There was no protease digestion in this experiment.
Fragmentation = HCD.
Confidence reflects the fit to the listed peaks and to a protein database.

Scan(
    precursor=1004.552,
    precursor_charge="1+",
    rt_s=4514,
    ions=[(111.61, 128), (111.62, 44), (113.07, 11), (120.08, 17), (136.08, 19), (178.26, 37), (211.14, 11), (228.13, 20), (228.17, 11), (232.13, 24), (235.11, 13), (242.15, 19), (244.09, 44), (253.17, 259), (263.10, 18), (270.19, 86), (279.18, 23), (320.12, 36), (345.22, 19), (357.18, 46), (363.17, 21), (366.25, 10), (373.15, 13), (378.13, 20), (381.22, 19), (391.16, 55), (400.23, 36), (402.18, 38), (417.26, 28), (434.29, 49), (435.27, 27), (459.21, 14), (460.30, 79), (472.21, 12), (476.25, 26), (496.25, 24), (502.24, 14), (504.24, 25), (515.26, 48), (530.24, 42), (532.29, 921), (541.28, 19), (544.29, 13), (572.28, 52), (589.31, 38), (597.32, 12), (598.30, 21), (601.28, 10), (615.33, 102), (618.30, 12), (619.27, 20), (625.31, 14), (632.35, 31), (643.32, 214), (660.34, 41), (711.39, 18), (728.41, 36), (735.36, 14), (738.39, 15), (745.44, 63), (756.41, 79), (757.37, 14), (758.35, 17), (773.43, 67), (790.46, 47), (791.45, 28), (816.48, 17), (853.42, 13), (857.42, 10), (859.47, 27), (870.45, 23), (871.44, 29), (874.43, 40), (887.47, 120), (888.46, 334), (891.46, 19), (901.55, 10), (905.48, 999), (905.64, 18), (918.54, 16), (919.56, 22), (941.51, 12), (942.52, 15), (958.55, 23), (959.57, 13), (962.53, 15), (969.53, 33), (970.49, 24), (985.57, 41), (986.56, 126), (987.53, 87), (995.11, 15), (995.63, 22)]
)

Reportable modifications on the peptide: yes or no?
Modifications to report: none.

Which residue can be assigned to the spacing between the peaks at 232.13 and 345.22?
Spacing 113.09 -> leucine or isoleucine (L/I), residue mass 113.08.

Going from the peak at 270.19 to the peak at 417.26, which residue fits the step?
A gap of 147.07 fits phenylalanine (F), residue mass 147.07.

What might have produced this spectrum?
- LRFDGALNV (firm)

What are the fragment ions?
532.29 → b4
643.32 → b6-NH3
986.56 → parent-H2O
887.47 → b8
987.53 → parent-NH3
270.19 → b2
756.41 → b7-NH3
773.43 → b7
745.44 → a7
391.16 → internal FDGA
572.28 → b5-NH3
515.26 → b4-NH3
357.18 → internal DGAL
244.09 → internal DGA
660.34 → b6
874.43 → y8-NH3
589.31 → b5
320.12 → internal FDG
632.35 → a6
417.26 → b3
859.47 → a8
232.13 → y2
870.45 → b8-NH3
242.15 → internal GAL
891.46 → y8
345.22 → y3
120.08 → imm(F)
735.36 → y7

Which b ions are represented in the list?
b2, b3, b4, b5, b6, b7 and b8.